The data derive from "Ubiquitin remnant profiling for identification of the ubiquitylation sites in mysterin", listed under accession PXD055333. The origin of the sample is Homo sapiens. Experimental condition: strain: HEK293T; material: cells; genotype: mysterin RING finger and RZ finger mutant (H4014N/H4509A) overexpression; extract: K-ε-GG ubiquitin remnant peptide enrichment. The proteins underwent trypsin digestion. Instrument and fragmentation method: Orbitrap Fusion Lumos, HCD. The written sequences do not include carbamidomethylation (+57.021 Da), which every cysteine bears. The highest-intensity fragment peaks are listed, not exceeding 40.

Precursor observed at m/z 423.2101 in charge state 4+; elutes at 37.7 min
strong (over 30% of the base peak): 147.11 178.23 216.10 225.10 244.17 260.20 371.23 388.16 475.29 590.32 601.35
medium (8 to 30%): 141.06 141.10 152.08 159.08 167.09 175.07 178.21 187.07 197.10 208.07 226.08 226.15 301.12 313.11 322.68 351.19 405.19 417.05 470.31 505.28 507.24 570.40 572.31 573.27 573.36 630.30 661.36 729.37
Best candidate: SHYK[GG]VGENADSQIK - 99%
Formula: C71H112N22O26
Theoretical neutral mass: 1688.8118 Da
Error: -0.3 ppm
Intensity explained: 55%
Bonds covered: 9 of 13
Protein match: Histone H1.0 (H1-0, P07305)
Measured neutral mass: 1688.811 Da
Peak annotations:
m/z 475.29: y4
m/z 225.10: b2
m/z 590.32: y5
m/z 147.11: y1
m/z 216.10: internal-SQ
m/z 260.20: y2
m/z 388.16: b3
m/z 371.23: y3-NH3
m/z 187.07: internal-GE
m/z 661.36: y6
m/z 572.31: y5-H2O
m/z 630.30: b4
m/z 729.37: b5
m/z 159.08: internal-GE-CO
m/z 197.10: a2